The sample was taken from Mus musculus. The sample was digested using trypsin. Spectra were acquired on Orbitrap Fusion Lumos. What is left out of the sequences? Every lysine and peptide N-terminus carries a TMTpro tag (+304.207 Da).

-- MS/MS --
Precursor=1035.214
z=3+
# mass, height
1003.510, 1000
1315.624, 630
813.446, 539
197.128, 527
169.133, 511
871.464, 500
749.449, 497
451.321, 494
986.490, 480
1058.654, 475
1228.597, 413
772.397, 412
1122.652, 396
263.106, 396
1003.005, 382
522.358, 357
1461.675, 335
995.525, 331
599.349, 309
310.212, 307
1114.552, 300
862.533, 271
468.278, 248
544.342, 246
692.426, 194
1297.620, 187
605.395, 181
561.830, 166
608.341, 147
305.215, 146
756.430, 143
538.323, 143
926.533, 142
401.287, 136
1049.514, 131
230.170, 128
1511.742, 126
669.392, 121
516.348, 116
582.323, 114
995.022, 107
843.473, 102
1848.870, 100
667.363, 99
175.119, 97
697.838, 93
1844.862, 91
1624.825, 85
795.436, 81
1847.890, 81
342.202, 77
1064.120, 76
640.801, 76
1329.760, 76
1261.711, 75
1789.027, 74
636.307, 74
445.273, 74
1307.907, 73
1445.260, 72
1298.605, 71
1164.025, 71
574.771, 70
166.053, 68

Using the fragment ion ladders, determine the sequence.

The uncharged mass of the precursor at m/z 1035.214 (3+) is 3102.620 Da.

From a start of water plus a proton (19.018), the y ions read from the C-terminal end:
y1 451.321: +432.303 = K(+304.21)
y2 522.358: +71.037 = A
y3 669.392: +147.034 = M(+15.99)
y4 756.430: +87.038 = S
y5 813.446: +57.016 = G
y6 926.533: +113.087 = L/I
y8 1122.652: +196.119 = possibly P + V
y? 1789.027: +666.375 = a gap of unknown composition
Remainder from the last y ion to MH+: 1314.60 = a gap of unknown composition

b ladder as read from the N-terminus, with a proton (1.007) as the base:
b1 468.278: +467.271 = Y with the terminal +304.21
b? 582.323: +114.045 = perhaps N, or G + G
b? 772.397: +190.074 = W(+3.99)
b? 871.464: +99.067 = V
b? 986.490: +115.026 = D
b? 1114.552: +128.062 = Q
b? 1228.597: +114.045 = N
b? 1315.624: +87.027 = S
b? 1511.742: +196.118 = possibly P + V
b? 1624.825: +113.083 = L/I

From b 1624.825, y 1122.652 and the neutral mass: 357.16 = a gap of unknown composition

Reading, N- to C-terminus: Y(114.045 Da)W(+3.99)VDQNS(196.118 Da)L(357.16 Da)(196.119 Da)LGSM(+15.99)AK (unresolved stretches are given as masses). Mass does not tell L from I, so L stands for either.

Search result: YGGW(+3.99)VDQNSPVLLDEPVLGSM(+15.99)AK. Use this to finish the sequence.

GG weighs 114.043, for the gap of 114.045.
PV weighs 196.121, for the gap of 196.118.
LDE weighs 357.154, for the gap of 357.16.
PV weighs 196.121, for the gap of 196.119.
Its calculated mass is 3102.619 Da, and the precursor gives 3102.620.

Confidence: highly likely, 90%
Matched peaks: 169.133 int. PV-CO; 197.128 int. PV; 305.215 tag ion; 310.212 int. PVL; 342.202 int. LLD; 451.321 y1; 468.278 b1; 522.358 y2; 538.323 int. PVLLD; 561.830 y8^2; 582.323 b3; 605.395 y3-CH4SO; 667.363 int. PVLLDE; 669.392 y3; 692.426 y4-CH4SO; 749.449 y5-CH4SO; 756.430 y4; 772.397 b4; 795.436 y5-H2O; 813.446 y5; 843.473 a5; 862.533 y6-CH4SO; 871.464 b5; 926.533 y6; 986.490 b6; 1058.654 y8-CH4SO; 1114.552 b7; 1122.652 y8; 1228.597 b8; 1297.620 b9-H2O; 1298.605 b9-NH3; 1315.624 b9; 1511.742 b11; 1624.825 b12; 1789.027 y14